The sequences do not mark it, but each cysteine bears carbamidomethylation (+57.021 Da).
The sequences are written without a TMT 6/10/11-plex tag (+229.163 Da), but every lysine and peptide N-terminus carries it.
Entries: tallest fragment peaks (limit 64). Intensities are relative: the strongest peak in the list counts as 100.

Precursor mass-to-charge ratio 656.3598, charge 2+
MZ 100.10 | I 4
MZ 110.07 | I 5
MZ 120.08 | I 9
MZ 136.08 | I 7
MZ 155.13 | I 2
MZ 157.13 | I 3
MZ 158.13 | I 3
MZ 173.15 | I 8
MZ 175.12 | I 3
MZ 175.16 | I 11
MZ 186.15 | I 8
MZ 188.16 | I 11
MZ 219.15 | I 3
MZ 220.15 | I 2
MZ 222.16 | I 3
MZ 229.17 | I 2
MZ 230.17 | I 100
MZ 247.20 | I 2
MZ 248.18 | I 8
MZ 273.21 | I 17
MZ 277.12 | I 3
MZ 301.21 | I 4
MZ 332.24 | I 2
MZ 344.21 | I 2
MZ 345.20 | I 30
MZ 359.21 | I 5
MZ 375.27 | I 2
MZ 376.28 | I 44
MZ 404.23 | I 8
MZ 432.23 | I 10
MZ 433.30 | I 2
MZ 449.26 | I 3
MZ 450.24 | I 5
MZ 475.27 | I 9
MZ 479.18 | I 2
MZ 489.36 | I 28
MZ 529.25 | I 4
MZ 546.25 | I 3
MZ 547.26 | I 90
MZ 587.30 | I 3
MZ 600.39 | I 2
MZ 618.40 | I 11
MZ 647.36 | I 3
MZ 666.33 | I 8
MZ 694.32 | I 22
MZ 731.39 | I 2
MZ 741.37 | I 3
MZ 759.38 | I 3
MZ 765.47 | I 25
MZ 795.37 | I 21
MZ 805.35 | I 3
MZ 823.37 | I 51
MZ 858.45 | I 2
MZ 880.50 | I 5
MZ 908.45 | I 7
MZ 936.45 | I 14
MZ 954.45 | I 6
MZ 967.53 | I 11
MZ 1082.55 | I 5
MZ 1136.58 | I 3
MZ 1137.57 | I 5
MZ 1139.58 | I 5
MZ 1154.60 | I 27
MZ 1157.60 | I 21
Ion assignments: {"y1": 376.28, "y2": 489.36, "y3": 618.40, "y4": 765.47, "y5": 880.50, "y6": 967.53, "b1": 345.20, "b2": 432.23, "b3": 547.26, "b4": 694.32, "b5": 823.37, "b6": 936.45, "y3-H2O": 600.39, "b3-H2O": 529.25, "b5-H2O": 805.35, "a2": 404.23, "a4": 666.33, "a5": 795.37, "a6": 908.45, "precursor-H2O²⁺": 647.36, "int(FE)": 277.12, "int(SDFE)": 479.18, "immonium F": 120.08, "intact tag": 230.17}
Best match: DSDFELK, confident, 99%
Modified residues: only the fixed ones; Formula: C53[13C]8H96N10[15N]2O19; Theoretical neutral mass: 1310.7124 Da; Precursor error: -5.6 ppm; Share of listed intensity explained: 70%; Taxon: Danio rerio; Precursor neutral mass: 1310.705 Da; Order not shown by the fragments: none

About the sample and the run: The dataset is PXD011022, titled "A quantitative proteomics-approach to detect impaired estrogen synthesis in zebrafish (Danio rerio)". The sample derives from Danio rerio. The sample: material: testis; time: 21 days exposure. Protease for the digest: trypsin. The data come from Q Exactive.